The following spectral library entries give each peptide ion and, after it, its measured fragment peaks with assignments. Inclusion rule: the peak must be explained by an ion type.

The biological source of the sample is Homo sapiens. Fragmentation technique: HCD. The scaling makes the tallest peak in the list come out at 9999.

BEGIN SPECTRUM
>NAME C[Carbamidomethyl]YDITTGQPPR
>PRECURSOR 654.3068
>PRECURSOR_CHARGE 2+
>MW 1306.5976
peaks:
mz:133.0421 ab:1649 <a1>
mz:136.0750 ab:1557 <imm. Y>
mz:175.1171 ab:683 <y1>
mz:296.1047 ab:8700 <a2>
mz:324.0994 ab:1960 <b2>
mz:352.1945 ab:781 <y3-NH3>
mz:369.2227 ab:3357 <y3>
mz:439.1260 ab:7861 <b3>
mz:524.2112 ab:488 <a4>
mz:552.2074 ab:536 <b4>
mz:554.3006 ab:2629 <y5>
mz:645.2932 ab:910 <p-H2O 2+>
mz:756.3954 ab:9999 <y7>
mz:869.4803 ab:3960 <y8>
mz:984.5064 ab:8930 <y9>
mz:1147.5695 ab:840 <y10>
END SPECTRUM
Posterior probability: 0.99

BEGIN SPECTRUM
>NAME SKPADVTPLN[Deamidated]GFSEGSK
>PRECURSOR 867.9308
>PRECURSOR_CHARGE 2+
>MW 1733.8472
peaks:
mz:120.0805 ab:488 <imm. F>
mz:129.1024 ab:6918 <y1-H2O>
mz:141.1023 ab:1031 <internal PA-CO>
mz:147.1130 ab:409 <y1>
mz:169.0974 ab:1421 <internal PA>
mz:198.1239 ab:691 <b2-H2O>
mz:199.1083 ab:420 <b2-NH3>
mz:216.1346 ab:2004 <b2>
mz:234.1452 ab:471 <y2>
mz:284.1245 ab:6088 <internal PAD>
mz:291.1667 ab:1295 <y3>
mz:316.1503 ab:354 <internal DVT>
mz:383.1928 ab:3564 <internal PADV>
mz:420.2086 ab:398 <y4>
mz:484.2403 ab:2317 <internal PADVT>
mz:499.2509 ab:479 <b5>
mz:507.2405 ab:1495 <y5>
mz:598.3206 ab:436 <b6>
mz:711.3312 ab:2859 <y7>
mz:760.3682 ab:1169 <y15 2+>
mz:826.3590 ab:1417 <y8>
mz:939.4404 ab:569 <y9>
mz:1018.4846 ab:563 <y10-H2O>
mz:1036.4957 ab:9999 <y10>
mz:1119.5336 ab:676 <y11-H2O>
mz:1137.5430 ab:4038 <y11>
mz:1236.6108 ab:1018 <y12>
mz:1351.6382 ab:1405 <y13>
mz:1422.6765 ab:1289 <y14>
mz:1519.7299 ab:1791 <y15>
END SPECTRUM
Posterior probability: 0.99

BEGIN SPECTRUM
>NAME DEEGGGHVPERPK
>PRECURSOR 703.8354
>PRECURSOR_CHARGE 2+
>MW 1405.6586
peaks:
mz:110.0709 ab:348 <imm. H>
mz:217.0817 ab:630 <a2>
mz:244.1646 ab:479 <y2>
mz:245.0768 ab:793 <b2>
mz:383.2026 ab:718 <internal PER>
mz:400.2667 ab:549 <y3>
mz:431.7491 ab:154 <y7 2+>
mz:488.7685 ab:154 <y9 2+>
mz:517.2806 ab:857 <y10 2+>
mz:529.3066 ab:175 <y4>
mz:572.7936 ab:281 <y11-H2O 2+>
mz:581.7997 ab:1020 <y11 2+>
mz:609.3355 ab:476 <y5-NH3>
mz:626.3606 ab:9999 <y5>
mz:646.3199 ab:859 <y12 2+>
mz:654.2469 ab:1202 <a7>
mz:664.2344 ab:182 <b7-H2O>
mz:682.2404 ab:3227 <b7>
mz:694.8302 ab:810 <p-H2O 2+>
mz:695.3285 ab:985 <p-NH3 2+>
mz:725.4297 ab:1627 <y6>
mz:753.3152 ab:1328 <a8>
mz:763.3041 ab:352 <b8-H2O>
mz:781.3087 ab:3265 <b8>
mz:862.4833 ab:364 <y7>
mz:919.5060 ab:171 <y8>
mz:976.5287 ab:333 <y9>
mz:1007.4021 ab:137 <b10>
mz:1033.5453 ab:804 <y10>
END SPECTRUM
Posterior probability: 0.99